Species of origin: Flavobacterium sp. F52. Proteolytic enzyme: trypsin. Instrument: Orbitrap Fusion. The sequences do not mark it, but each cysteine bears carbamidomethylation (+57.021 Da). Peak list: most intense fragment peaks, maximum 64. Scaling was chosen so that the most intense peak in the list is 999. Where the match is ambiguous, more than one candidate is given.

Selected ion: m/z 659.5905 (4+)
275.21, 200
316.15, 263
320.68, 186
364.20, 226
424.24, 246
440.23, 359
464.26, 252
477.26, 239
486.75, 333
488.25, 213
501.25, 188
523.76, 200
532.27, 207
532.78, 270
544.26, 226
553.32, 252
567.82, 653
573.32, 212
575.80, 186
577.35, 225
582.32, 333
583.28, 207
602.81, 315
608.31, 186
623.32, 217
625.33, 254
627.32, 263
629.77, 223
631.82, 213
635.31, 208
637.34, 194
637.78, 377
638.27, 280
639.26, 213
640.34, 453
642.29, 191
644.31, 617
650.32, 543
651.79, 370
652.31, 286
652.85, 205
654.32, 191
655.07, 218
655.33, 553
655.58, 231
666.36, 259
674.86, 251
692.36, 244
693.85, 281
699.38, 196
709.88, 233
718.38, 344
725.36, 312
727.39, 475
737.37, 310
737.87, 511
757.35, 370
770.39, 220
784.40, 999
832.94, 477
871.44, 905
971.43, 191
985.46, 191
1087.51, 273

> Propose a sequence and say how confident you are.
INVHIDKDQVSVSLDTSGSSLHQR
Confidence in the match: 99%

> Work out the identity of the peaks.
ion	m/z
int(SLD)	316.15
y5++	320.68
y6++	364.20
y3	440.23
b4	464.26
y9++	486.75
b9-NH3++	523.76
b9++	532.27
y10++	544.26
y4	553.32
b5	577.35
y22++++	602.81
y5-NH3	623.32
b11++	625.33
y12-H2O++	635.31
y5	640.34
y12++	644.31
precursor-NH3++++	655.33
precursor-NH3++++ 13C	655.58
b12-NH3++	666.36
b12++	674.86
b6	692.36
y13++	693.85
b13-NH3++	709.88
b13++	718.38
y6	727.39
y14++	737.37
y14++ 13C	737.87
y21+++	770.39
y7	784.40
y8	871.44
y10	1087.51